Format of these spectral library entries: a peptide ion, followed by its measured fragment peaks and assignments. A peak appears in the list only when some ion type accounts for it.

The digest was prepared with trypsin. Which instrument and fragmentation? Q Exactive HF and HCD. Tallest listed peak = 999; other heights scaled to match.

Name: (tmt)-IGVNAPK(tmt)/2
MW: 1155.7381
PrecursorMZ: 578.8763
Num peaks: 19
230.170 999 intact tag
271.140 15 internal GVN
315.259 252 a(1)
343.254 166 b(1)
376.276 157 y(1)
400.276 123 b(2)
471.349 47 a(3)
473.329 304 y(2)
499.345 55 b(3)
527.341 14 y(3)-NH3
544.366 37 y(3)
585.392 18 a(4)
613.387 131 b(4)
641.382 14 y(4)-NH3
656.430 31 a(5)
658.408 27 y(4)
684.425 44 b(5)
797.472 15 y(6)-NH3
814.499 35 y(6)
Confidence: 0.99